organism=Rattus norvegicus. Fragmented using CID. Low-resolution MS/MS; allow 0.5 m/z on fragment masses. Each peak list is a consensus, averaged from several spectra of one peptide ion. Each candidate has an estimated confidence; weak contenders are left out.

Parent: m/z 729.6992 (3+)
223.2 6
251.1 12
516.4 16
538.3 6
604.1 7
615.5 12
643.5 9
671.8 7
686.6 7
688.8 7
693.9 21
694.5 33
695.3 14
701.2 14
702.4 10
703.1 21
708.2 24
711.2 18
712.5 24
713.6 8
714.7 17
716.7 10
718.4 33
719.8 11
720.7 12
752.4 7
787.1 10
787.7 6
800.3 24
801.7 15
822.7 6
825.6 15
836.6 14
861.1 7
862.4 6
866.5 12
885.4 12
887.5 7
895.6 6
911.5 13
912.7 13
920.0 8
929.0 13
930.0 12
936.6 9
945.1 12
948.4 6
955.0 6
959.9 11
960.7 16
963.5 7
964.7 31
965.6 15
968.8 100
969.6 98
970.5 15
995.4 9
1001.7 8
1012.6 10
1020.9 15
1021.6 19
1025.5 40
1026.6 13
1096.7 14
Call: HIDTAYVYQTENHVGQAIK
Match confidence: 0.99
PTMs: none
Formula: C97H147N27O31
Calculated mass: 2186.0756 Da
Explained peaks: 968.8 -> y17++ | 1025.5 -> y18++ | 694.5 -> y12++ | 718.4 -> b12++ | 964.7 -> b17++ | 800.3 -> b7 | 516.4 -> y5 | 1020.9 -> b18++ | 825.6 -> y14++ | 701.2 -> b6 | 836.6 -> b14++ | 1096.7 -> y10 | 911.5 -> y16++ | 929.0 -> b16++ | 251.1 -> b2 | 615.5 -> y6 | 866.5 -> y8 | 787.1 -> b13++ | 995.4 -> y9 | 643.5 -> b17+++ | 920.0 -> b16-H2O++ | 752.4 -> y7 | 861.1 -> y15++ | 963.5 -> b8 | 223.2 -> a2 | 538.3 -> b5